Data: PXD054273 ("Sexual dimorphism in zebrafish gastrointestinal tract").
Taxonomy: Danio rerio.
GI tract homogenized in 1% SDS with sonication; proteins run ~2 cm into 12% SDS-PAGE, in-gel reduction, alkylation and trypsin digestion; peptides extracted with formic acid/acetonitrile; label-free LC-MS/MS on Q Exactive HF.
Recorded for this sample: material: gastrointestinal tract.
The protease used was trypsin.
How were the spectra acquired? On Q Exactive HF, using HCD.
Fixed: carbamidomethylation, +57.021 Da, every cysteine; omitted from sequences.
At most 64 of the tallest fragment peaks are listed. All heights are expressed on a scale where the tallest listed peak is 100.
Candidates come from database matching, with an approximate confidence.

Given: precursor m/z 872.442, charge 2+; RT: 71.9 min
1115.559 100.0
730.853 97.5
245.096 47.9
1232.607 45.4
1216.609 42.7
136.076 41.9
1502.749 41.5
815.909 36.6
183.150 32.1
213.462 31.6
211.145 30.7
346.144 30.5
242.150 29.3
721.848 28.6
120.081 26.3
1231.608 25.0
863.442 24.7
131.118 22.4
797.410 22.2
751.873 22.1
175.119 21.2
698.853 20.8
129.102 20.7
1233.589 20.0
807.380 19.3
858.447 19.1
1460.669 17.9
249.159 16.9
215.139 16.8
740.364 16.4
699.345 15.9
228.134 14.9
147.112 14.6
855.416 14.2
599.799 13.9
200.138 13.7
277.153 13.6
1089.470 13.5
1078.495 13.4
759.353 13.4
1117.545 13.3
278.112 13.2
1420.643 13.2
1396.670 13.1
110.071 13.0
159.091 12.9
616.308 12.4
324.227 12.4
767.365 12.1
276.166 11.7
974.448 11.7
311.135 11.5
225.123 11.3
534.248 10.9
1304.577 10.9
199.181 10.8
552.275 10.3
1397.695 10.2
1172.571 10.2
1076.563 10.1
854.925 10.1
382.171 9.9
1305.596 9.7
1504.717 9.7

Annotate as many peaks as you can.
175.12 (y1 +R) | 276.17 (y2 +T) | 534.25 (y4 +EE) | 1115.56 (y9) | 1216.61 (y10 +T) | 1460.67 (y12 +PM(ox)) | 730.85 (y12^2) | 815.91 (y14^2 +GL) | 855.42 (b8) | 599.80 (y10-18^2) | 698.85 (y12-64^2) | 721.85 (y12-18^2) | 807.38 (y14-17^2) | 863.44 (precursor-18^2) | 346.14 (internal PM(ox)T)

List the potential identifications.
IGLPM(ox)TPEELLEETR
Confidence in the match: confident

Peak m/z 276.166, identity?
Identity of m/z 276.166: y2 - the last 2 residues (TR), charge 1+.

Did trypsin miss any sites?
Zero.